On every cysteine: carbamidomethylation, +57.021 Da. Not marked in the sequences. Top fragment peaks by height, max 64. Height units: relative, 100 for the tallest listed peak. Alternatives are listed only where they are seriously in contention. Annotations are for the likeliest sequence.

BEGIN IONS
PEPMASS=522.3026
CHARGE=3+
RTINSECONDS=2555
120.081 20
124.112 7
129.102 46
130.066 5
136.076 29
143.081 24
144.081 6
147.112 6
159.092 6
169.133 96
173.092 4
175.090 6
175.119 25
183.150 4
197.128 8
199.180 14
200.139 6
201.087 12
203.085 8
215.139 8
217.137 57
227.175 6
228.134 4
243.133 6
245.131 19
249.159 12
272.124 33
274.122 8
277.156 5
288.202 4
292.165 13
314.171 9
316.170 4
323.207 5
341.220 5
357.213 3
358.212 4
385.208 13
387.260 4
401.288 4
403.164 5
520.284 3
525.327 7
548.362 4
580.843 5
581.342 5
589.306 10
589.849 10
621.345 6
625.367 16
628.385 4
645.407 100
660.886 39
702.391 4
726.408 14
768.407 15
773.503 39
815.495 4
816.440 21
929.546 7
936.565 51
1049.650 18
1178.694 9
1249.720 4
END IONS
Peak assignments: y1 +R at 175.119 | y2 +I at 288.202 | y3 +I at 401.288 | y5 +PF at 645.407 | y5 2+ at 323.207 | y6 +K at 773.503 | y7 +Y at 936.565 | y8 +L at 1049.650 | y8 2+ at 525.327 | y9 +E at 1178.694 | y9 2+ at 589.849 | y10 +A at 1249.720 | y10 2+ at 625.367 | y11 2+ +A at 660.886 | y12 2+ +M at 726.408 | b2 +LM at 245.131 | b3 +A at 316.170 | y5-NH3 at 628.385 | y9-H2O 2+ at 580.843 | y9-NH3 2+ at 581.342 | a2 at 217.137 | int. AA at 143.081 | int. AE-CO at 173.092 | int. MA-CO at 175.090 | int. II-CO at 199.180 | int. AE at 201.087 | int. MA at 203.085 | int. EL-CO at 215.139 | int. II at 227.175 | int. EL at 243.133 | int. LY-CO at 249.159 | int. AAE at 272.124 | int. MAA at 274.122 | int. LY at 277.156 | int. YK at 292.165 | int. AEL at 314.171 | int. PFI at 358.212 | int. AAEL at 385.208 | int. MAAE at 403.164 | Imm-F at 120.081 | Imm-Y at 136.076
Best candidate: LMAAELYKPFIIR
Confidence: 99%
Modifications: none; Elemental formula: C75H121N17O17S; Theoretical neutral mass: 1563.8847 Da; Bond coverage: 11 of 12; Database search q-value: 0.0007; Precursor neutral mass: 1563.886 Da; Order not fixed by the main ion series: P9-F10

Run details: Digest: trypsin. Note that the data were acquired on Q Exactive HF with HCD fragmentation.